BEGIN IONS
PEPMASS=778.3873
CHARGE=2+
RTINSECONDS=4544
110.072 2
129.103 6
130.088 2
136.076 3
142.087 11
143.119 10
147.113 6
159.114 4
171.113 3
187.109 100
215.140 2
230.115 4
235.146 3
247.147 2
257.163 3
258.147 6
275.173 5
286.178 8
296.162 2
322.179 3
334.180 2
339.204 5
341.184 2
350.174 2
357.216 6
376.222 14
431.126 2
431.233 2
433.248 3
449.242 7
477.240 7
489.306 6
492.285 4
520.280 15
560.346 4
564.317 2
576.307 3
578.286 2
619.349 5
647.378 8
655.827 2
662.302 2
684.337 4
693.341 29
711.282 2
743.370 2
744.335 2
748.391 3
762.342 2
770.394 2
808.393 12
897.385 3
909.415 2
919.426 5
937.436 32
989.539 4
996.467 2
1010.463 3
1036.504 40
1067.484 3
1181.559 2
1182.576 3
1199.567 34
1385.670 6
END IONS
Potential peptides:
- AVK(cm)YVEC(cm)SALTQK (confidence 0.75)
Neutral mass: 1554.760 Da
Explained peaks:
- 129.103: y1-H2O
- 130.088: y1-NH3
- 136.076: Y immonium
- 143.119: a2
- 147.113: y1
- 171.113: b2
- 215.140: int(LT)
- 230.115: int(TQ)
- 257.163: y2-H2O
- 258.147: y2-NH3
- 275.173: y2
- 286.178: int(VK(cm))
- 322.179: int(K(cm)Y-CO)
- 339.204: b3-H2O
- 350.174: int(K(cm)Y)
- 357.216: b3
- 376.222: y3
- 449.242: int(VK(cm)Y)
- 489.306: y4
- 492.285: a4
- 520.280: b4
- 560.346: y5
- 578.286: int(K(cm)YVE)
- 619.349: b5
- 647.378: y6
- 684.337: y11-H2O 2+
- 693.341: y11 2+
- 748.391: b6
- 808.393: y7
- 909.415: b7
- 919.426: y8-H2O
- 937.436: y8
- 1036.504: y9
- 1067.484: b9
- 1181.559: y10-H2O
- 1199.567: y10
- 1385.670: y11

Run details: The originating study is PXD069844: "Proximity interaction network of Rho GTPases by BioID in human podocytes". The sample comes from Homo sapiens. The sample: material: immortalized podocytes, streptavidin pulldown; treatment: BioID bait Cdc42; genotype: wild type. The digesting enzyme was trypsin. The mass spectrometer used for acquisition was Orbitrap Fusion.